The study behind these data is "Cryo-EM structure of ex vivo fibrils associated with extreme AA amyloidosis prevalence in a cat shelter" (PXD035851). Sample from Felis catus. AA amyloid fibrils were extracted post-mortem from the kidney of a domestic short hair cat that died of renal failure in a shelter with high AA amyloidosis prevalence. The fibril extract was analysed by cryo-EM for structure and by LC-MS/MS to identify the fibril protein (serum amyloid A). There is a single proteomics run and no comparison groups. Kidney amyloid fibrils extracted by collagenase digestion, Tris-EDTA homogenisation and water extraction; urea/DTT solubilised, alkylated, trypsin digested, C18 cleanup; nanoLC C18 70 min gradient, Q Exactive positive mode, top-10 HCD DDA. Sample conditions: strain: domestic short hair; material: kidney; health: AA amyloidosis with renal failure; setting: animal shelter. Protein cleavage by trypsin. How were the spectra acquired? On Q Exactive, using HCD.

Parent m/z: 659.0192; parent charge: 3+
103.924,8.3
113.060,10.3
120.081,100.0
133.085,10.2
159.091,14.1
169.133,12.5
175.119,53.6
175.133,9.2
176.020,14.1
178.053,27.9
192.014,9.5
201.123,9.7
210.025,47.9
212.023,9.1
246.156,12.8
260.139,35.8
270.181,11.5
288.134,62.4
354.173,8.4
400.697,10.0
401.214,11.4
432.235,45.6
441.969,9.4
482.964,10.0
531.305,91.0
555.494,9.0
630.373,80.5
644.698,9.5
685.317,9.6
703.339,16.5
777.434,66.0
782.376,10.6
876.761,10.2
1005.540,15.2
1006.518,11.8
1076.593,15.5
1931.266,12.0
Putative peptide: TWITNSPVADLFVVWAR
Reliability: 0.99
Mods: none; Calculated monoisotopic mass: 1974.0363 Da; Matched intensity: 69%; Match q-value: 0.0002; Neutral mass: 1974.036 Da; Order not shown by the fragments: T1-W2, T4-S6, P7-V8, D10-L11
Fragment matches:
  120.081 imm(F)
  531.305 y4
  630.373 y5
  777.434 y6
  288.134 b2
  175.119 y1
  432.235 y3
  260.139 a2
  703.339 b6
  1076.593 y9
  1005.540 y8
  159.091 imm(W)
  246.156 y2
  401.214 b3
  782.376 b7-H2O